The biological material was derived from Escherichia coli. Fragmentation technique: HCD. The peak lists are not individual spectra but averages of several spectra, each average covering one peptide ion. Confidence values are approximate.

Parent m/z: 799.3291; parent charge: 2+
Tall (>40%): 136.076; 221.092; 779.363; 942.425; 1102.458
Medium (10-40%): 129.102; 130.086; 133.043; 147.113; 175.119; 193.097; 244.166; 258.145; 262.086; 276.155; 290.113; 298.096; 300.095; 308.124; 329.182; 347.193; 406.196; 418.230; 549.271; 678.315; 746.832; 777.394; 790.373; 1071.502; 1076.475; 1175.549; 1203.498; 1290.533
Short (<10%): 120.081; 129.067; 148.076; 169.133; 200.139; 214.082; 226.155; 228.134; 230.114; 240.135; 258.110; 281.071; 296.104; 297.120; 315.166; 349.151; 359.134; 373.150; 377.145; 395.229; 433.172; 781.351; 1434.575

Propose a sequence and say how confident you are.
YGSSTC[Carbamidomethyl]YTEMAAEK - 0.99

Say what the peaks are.
129.102 -> y1-18 | 130.086 -> y1-17 | 133.043 -> imm C(cam) | 136.076 -> imm Y | 147.113 -> y1 | 193.097 -> a2 | 221.092 -> b2 | 258.145 -> y2-18 | 262.086 -> int(TC[Carbamidomethyl]) | 276.155 -> y2 | 290.113 -> b3-18 | 308.124 -> b3 | 329.182 -> y3-18 | 347.193 -> y3 | 377.145 -> b4-18 | 418.230 -> y4 | 433.172 -> int(TEMA) | 549.271 -> y5 | 678.315 -> y6 | 779.363 -> y7 | 942.425 -> y8 | 1102.458 -> y9 | 1203.498 -> y10 | 1290.533 -> y11 | 1434.575 -> y13

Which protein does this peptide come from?
Flavodoxin 2 (fldB, P0ABY4), residues 7 to 20.